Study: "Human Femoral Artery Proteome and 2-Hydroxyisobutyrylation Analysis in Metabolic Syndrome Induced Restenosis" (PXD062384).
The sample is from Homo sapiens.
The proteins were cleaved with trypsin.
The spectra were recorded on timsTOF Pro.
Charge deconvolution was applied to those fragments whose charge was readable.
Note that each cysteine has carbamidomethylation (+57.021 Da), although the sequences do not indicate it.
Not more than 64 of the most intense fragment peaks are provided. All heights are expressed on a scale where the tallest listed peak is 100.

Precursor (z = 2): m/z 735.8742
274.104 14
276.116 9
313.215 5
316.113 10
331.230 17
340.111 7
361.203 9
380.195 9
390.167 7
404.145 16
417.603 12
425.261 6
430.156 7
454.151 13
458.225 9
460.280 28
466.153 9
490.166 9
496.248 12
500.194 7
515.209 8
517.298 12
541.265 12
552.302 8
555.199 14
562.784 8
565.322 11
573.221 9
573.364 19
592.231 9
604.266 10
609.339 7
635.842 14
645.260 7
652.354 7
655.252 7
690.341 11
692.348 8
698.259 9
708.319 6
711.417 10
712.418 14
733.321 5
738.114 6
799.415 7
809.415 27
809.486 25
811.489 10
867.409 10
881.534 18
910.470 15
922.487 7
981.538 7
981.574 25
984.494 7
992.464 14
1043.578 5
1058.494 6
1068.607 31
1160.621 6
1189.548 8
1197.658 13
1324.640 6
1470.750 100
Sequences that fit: {"SDAESTAVHLEALK": "confident, 99%"}
Modified residues: none
Monoisotopic mass: 1469.7362 Da
Error: -1.6 ppm
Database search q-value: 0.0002
Source protein: Nesprin-1 (SYNE1, Q8NF91)
Position in protein: 4266-4279
Order taken from the database: D2-A3, T6-A7, V8-H9, A12-L13
Assignments: 274.104 b3; 316.113 internal DAE; 331.230 y3; 380.195 internal HLE; 460.280 y4; 573.221 b6-H2O; 573.364 y5; 692.348 y13²⁺; 809.486 y7; 981.574 y9; 1068.607 y10; 1197.658 y11; 1324.640 b13; 1470.750 prec